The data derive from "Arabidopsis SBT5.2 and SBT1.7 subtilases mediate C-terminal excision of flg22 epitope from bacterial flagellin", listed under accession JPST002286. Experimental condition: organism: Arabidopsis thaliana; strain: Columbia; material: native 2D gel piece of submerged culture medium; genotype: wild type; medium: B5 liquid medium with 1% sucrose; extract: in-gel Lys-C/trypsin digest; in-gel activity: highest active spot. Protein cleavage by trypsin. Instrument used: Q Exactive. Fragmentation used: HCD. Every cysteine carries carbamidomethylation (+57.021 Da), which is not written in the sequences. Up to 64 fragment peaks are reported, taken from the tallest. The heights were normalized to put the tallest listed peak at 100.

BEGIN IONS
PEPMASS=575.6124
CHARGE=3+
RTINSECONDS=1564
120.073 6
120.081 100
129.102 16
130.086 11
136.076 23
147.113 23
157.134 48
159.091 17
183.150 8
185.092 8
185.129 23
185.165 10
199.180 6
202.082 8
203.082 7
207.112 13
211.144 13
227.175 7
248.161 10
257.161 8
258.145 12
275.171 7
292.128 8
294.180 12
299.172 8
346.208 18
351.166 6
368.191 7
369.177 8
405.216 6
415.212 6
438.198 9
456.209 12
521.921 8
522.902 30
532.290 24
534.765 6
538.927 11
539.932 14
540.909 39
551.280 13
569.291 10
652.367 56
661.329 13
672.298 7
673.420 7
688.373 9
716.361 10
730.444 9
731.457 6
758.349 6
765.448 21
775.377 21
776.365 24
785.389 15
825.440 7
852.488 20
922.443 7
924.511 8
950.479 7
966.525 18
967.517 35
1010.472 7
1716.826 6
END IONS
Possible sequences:
1. IPPSSSFSFNEWAQK (0.99)
Modifications: none; Formula: C80H113N19O24; Mass error: -3.0 ppm; Intensity explained: 39%; Observed mass: 1723.815 Da; Order not fixed by the main ion series: I1-P2, P3-S6
Assignments: {"120.081": "imm F", "129.102": "y1-H2O", "130.086": "y1-NH3", "147.113": "y1", "159.091": "imm W", "183.150": "a2", "211.144": "b2", "257.161": "y2-H2O", "258.145": "y2-NH3", "275.171": "y2", "346.208": "y3", "369.177": "internal PPSS", "456.209": "internal PPSSS", "532.290": "y4", "551.280": "b6-H2O", "569.291": "b6", "661.329": "y5", "716.361": "b7", "758.349": "y6-NH3", "775.377": "y6", "785.389": "b8-H2O", "922.443": "y7"}